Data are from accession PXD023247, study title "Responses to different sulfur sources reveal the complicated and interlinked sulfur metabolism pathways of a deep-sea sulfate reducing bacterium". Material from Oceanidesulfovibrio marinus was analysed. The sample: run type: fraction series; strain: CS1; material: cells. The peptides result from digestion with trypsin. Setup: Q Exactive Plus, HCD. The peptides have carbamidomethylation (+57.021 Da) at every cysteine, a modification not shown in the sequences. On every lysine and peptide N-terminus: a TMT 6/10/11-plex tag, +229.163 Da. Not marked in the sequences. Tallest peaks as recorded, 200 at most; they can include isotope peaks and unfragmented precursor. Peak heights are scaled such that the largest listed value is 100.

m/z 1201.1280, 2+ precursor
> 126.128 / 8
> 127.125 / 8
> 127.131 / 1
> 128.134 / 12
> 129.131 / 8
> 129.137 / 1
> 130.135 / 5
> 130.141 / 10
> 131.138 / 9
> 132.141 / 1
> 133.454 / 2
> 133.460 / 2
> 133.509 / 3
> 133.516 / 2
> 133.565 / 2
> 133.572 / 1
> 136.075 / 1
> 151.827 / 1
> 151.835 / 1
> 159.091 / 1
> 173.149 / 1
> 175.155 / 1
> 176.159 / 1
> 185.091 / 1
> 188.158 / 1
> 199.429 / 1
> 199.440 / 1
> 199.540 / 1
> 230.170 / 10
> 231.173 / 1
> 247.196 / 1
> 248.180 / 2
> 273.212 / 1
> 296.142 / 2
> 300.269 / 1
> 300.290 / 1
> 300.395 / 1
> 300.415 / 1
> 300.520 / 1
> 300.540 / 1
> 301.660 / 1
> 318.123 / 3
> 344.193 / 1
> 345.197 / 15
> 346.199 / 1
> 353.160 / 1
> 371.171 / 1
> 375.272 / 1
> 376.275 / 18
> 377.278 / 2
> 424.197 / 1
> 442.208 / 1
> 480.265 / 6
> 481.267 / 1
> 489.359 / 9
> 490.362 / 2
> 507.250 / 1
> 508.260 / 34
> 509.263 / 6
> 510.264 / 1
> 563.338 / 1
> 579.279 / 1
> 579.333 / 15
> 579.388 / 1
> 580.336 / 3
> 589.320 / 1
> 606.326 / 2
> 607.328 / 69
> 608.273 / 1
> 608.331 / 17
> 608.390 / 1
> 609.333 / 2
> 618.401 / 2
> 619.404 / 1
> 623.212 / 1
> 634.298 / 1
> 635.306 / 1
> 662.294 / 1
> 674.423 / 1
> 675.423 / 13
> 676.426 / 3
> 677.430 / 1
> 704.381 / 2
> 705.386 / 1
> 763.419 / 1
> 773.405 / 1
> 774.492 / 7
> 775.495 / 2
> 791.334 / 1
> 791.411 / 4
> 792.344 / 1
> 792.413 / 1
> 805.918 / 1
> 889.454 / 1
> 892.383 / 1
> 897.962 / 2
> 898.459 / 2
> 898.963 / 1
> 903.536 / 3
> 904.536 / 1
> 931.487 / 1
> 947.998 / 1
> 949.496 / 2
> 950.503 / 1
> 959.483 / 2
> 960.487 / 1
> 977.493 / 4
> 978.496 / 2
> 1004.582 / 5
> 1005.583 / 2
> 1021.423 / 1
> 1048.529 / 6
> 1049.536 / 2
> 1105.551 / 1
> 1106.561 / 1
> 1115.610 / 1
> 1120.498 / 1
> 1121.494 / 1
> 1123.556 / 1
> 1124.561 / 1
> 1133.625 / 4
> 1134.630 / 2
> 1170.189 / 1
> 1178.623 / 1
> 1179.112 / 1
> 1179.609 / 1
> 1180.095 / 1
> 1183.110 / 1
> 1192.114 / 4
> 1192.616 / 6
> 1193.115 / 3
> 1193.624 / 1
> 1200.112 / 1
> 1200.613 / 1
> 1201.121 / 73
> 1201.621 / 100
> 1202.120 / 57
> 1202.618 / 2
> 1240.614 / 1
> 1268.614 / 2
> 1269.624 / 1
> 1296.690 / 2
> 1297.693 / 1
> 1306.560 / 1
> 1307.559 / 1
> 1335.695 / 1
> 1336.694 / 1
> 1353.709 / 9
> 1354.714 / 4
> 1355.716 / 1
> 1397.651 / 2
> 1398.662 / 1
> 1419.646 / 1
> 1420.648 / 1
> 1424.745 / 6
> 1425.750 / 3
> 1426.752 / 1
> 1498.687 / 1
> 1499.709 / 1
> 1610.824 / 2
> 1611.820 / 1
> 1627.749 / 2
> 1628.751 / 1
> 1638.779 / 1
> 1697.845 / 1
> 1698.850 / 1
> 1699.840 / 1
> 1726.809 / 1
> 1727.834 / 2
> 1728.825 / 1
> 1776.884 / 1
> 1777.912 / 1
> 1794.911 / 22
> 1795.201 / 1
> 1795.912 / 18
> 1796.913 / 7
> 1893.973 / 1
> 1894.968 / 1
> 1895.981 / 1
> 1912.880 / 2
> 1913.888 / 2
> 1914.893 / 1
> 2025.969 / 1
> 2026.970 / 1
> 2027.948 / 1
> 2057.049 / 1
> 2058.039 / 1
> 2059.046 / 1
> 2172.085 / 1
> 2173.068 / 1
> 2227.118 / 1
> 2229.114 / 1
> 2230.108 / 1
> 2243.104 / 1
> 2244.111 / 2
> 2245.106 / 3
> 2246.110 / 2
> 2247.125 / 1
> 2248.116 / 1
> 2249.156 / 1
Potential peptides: {"DYVPSWAGYETEVGEIK": 0.90}
Mods: only the fixed ones; Chemical formula: C105[13C]8H167N21[15N]2O34; Theoretical neutral mass: 2400.2255 Da; Mass error: +6.6 ppm; Intensity explained: 91%; Bond coverage: 16 of 16; Precursor neutral mass: 2400.241 Da
Fragment matches:
reporter ion: 126.128
reporter ion: 127.125
reporter ion: 127.131
reporter ion: 128.134
reporter ion: 129.131
reporter ion: 129.137
reporter ion: 130.135
reporter ion: 130.141
reporter ion: 131.138
reporter ion M+1: 132.141
immonium Y: 136.075
immonium W: 159.091
internal PS: 185.091
tag ion: 230.170
tag ion M+1: 231.173
b1: 345.197
b1 M+1: 346.199
internal PSW-H2O: 353.160
internal PSW: 371.171
y1: 376.275
y1 M+1: 377.278
internal PSWA: 442.208
a2: 480.265
a2 M+1: 481.267
y2: 489.359
y2 M+1: 490.362
b2: 508.260
b2 M+1: 509.263
b2 M+2: 510.264
a3: 579.333
a3 M+1: 580.336
b3-H2O: 589.320
b3: 607.328
b3 M+1: 608.331
b3 M+2: 609.333
y3: 618.401
y3 M+1: 619.404
internal PSWAGY: 662.294
y4: 675.423
y4 M+1: 676.426
y4 M+2: 677.430
b4: 704.381
b4 M+1: 705.386
a5: 763.419
b5-H2O: 773.405
y5: 774.492
y5 M+1: 775.495
b5: 791.411
b5 M+1: 792.413
y12++: 805.918
y14++: 897.962
y14++ M+1: 898.459
y14++ M+2: 898.963
y6: 903.536
y6 M+1: 904.536
a6: 949.496
a6 M+1: 950.503
b6-H2O: 959.483
b6-H2O M+1: 960.487
b6: 977.493
b6 M+1: 978.496
y7: 1004.582
y7 M+1: 1005.583
b7: 1048.529
b7 M+1: 1049.536
b8: 1105.551
b8 M+1: 1106.561
y8-H2O: 1115.610
y8: 1133.625
y8 M+1: 1134.630
precursor-H2O++: 1192.114
precursor-H2O++ M+1: 1192.616
precursor-H2O++ M+2: 1193.115
precursor-H2O++ M+3: 1193.624
precursor++: 1201.121
precursor++ M+1: 1201.621
precursor++ M+2: 1202.120
precursor++ M+3: 1202.618
a9: 1240.614
b9: 1268.614
b9 M+1: 1269.624
y9: 1296.690
y9 M+1: 1297.693
y10-H2O: 1335.695
y10-H2O M+1: 1336.694
y10: 1353.709
y10 M+1: 1354.714
y10 M+2: 1355.716
b10: 1397.651
b10 M+1: 1398.662
y11: 1424.745
y11 M+1: 1425.750
y11 M+2: 1426.752
y12: 1610.824
y12 M+1: 1611.820
b12: 1627.749
b12 M+1: 1628.751
y13: 1697.845
y13 M+1: 1698.850
y13 M+2: 1699.840
b13: 1726.809
y14-H2O: 1776.884
y14: 1794.911
y14 M+1: 1795.912
y14 M+2: 1796.913
y15: 1893.973
y15 M+1: 1894.968
y15 M+2: 1895.981
b15: 1912.880
b15 M+1: 1913.888
b15 M+2: 1914.893
b16: 2025.969
b16 M+1: 2026.970
y16: 2057.049
y16 M+1: 2058.039
y16 M+2: 2059.046